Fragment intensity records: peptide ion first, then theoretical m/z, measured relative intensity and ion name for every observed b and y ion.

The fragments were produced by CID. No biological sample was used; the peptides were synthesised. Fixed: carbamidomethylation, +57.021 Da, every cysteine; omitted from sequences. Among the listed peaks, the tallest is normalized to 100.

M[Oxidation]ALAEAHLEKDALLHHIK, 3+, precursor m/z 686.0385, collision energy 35
199.132 1 y3(2+)
219.080 5 b2
260.197 4 y2
324.203 1 y5(2+)
332.164 17 b3
370.673 2 b7(2+)
397.256 8 y3
403.201 4 b4
416.264 7 y7(2+)
427.215 2 b8(2+)
473.777 4 y8(2+)
491.737 2 b9(2+)
532.244 3 b5
534.315 11 y4
537.825 5 y9(2+)
602.346 5 y10(2+)
603.281 8 b6
613.298 8 b11(2+)
647.399 13 y5
648.816 10 b12(2+)
658.888 30 y11(2+)
705.358 4 b13(2+)
727.417 6 y12(2+)
740.340 7 b7
760.483 5 y6
761.900 4 b14(2+)
762.936 14 y13(2+)
827.457 31 y14(2+)
831.520 8 y7
862.976 100 y15(2+)
919.518 36 y16(2+)
946.547 11 y8
955.036 8 y17(2+)
955.501 27 b17(2+)
982.466 7 b9
1074.642 1 y9
1110.561 4 b10
1203.684 1 y10
1225.588 3 b11
1316.769 1 y11

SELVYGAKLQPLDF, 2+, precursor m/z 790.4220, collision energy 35
281.113 2 y2
330.166 6 b3
394.197 1 y3
429.234 7 b4
466.266 1 y8(2+)
481.271 1 b9(2+)
491.250 60 y4
545.301 1 b10(2+)
576.308 1 y10(2+)
592.298 6 b5
593.827 2 b11(2+)
619.309 7 y5
625.843 1 y11(2+)
649.319 2 b6
650.369 10 b12(2+)
682.385 1 y12(2+)
707.882 31 b13(2+)
720.356 7 b7
732.393 3 y6
848.451 3 b8
860.488 9 y7
931.525 4 y8
961.535 10 b9
988.546 18 y9
1089.594 100 b10
1151.609 19 y10
1186.647 1 b11
1250.678 2 y11
1299.731 4 b12
1363.762 1 y12
1414.758 1 b13

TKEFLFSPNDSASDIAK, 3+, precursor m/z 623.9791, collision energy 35
180.100 1 b3(2+)
218.150 1 y2
230.150 3 b2
267.150 1 y5(2+)
302.669 1 y6(2+)
310.176 4 b5(2+)
331.234 2 y3
346.185 1 y7(2+)
359.193 3 b3
383.710 1 b6(2+)
427.226 2 b7(2+)
446.261 3 y4
460.720 5 y9(2+)
475.753 2 b8(2+)
506.261 7 b4
509.246 100 y10(2+)
532.774 7 b9(2+)
533.293 13 y5
552.762 97 y11(2+)
590.288 9 b10(2+)
604.330 14 y6
633.804 1 b11(2+)
669.322 4 b12(2+)
682.838 12 y13(2+)
691.362 13 y7
712.838 2 b13(2+)
756.372 5 y14(2+)
766.413 54 b6
806.389 24 y8
820.894 7 y15(2+)
826.894 3 b15(2+)
853.445 29 b7
862.412 4 b16(2+)
920.432 5 y9
950.498 2 b8
1017.485 8 y10
1064.541 1 b9
1104.517 3 y11
1179.568 1 b10
1251.585 1 y12
1337.637 1 b12
1424.669 1 b13

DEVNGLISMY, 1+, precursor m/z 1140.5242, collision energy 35
344.145 1 b3
400.154 2 y3
458.188 1 b4
513.238 8 y4
515.210 1 b5
626.322 8 y5
628.294 20 b6
683.343 3 y6
741.378 56 b7
797.386 7 y7
828.410 100 b8
896.455 6 y8
959.450 80 b9
1025.497 1 y9

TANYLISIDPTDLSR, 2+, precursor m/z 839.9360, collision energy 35
262.151 1 y2
287.135 3 b3
375.235 4 y3
402.198 1 y7(2+)
450.198 4 b4
490.262 8 y4
502.256 2 y9(2+)
563.282 14 b5
591.310 4 y5
615.340 5 y11(2+)
676.366 42 b6
688.362 31 y6
763.398 55 b7
789.412 6 y14(2+)
803.389 100 y7
876.483 9 b8
916.473 19 y8
991.509 12 b9
1003.505 66 y9
1088.562 5 b10
1116.589 22 y10
1229.674 7 y11
1304.637 1 b12
1392.737 3 y12
1417.721 3 b13
1506.780 10 y13

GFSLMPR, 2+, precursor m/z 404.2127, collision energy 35
175.119 14 y1
205.097 37 b2
272.172 26 y2
292.129 21 b3
302.168 8 y5(2+)
375.702 6 y6(2+)
516.296 22 y4
536.254 20 b5
603.328 100 y5
633.307 2 b6

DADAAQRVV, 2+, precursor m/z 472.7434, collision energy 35
187.071 7 b2
217.155 5 y2
251.161 1 y4(2+)
302.098 11 b3
364.670 19 b7(2+)
373.135 27 b4
373.256 27 y3
379.711 8 y7(2+)
414.204 100 b8(2+)
444.173 17 b5
501.314 22 y4
572.231 30 b6
572.352 30 y5
643.389 9 y6
728.332 16 b7
758.416 10 y7
827.401 19 b8
829.453 1 y8

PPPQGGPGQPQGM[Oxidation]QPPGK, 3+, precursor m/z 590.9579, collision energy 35
195.113 1 b2
204.134 1 y2
292.166 1 b3
301.187 2 y3
337.171 3 y6(2+)
365.681 1 y7(2+)
398.240 13 y4
420.224 5 b4
429.711 1 y8(2+)
477.246 5 b5
478.237 100 y9(2+)
526.298 4 y5
534.267 10 b6
542.266 3 y10(2+)
570.777 3 y11(2+)
619.303 4 y12(2+)
631.320 1 b7
647.814 1 y13(2+)
673.334 2 y6
676.325 1 y14(2+)
688.341 5 b8
730.355 8 y7
740.354 1 y15(2+)
816.400 43 b9
837.407 2 y17(2+)
858.414 1 y8
913.453 1 b10
955.467 10 y9
1041.511 1 b11
1083.525 1 y10
1098.533 1 b12
1140.547 1 y11
1245.568 1 b13
1373.627 1 b14